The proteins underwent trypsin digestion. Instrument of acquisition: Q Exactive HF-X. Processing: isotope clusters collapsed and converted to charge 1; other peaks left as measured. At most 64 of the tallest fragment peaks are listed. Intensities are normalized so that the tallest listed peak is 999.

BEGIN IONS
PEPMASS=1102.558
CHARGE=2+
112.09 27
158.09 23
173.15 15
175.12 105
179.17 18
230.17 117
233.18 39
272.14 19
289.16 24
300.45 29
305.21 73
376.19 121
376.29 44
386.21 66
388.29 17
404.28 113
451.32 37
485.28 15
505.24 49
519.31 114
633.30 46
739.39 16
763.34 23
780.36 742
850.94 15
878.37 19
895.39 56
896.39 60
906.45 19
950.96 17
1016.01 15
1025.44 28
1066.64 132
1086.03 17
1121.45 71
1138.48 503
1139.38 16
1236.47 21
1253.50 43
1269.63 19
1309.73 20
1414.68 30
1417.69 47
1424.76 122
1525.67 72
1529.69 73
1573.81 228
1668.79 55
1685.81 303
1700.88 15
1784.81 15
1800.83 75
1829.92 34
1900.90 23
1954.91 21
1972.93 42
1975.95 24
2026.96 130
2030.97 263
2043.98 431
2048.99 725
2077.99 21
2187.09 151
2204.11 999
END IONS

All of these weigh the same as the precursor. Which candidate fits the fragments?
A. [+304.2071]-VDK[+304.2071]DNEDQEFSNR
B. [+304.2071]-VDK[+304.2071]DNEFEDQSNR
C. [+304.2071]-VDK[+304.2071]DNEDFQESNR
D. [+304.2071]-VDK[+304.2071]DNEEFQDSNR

Best fit: C

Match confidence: almost certain, 99%
Annotation: [(2204.11, "precursor+"), (780.36, "y6+"), (1138.48, "y9+"), (1685.81, "y11+"), (1066.64, "b4+"), (1424.76, "b7+"), (376.19, "y3+"), (519.31, "b2+"), (404.28, "b1+"), (175.12, "y1+"), (1800.83, "y12+"), (305.21, "cleaved tag"), (1121.45, "y9-NH3+"), (896.39, "y7+ 13C"), (895.39, "y7+"), (1668.79, "y11-NH3+"), (505.24, "y4+"), (633.30, "y5+"), (376.29, "a1+"), (1253.50, "y10+"), (112.09, "R-NH3 immonium"), (289.16, "y2+"), (763.34, "y6-NH3+"), (158.09, "y1-NH3+"), (1236.47, "y10-NH3+"), (1309.73, "b6+"), (906.45, "b10-NH3++"), (272.14, "y2-NH3+"), (878.37, "y7-NH3+")]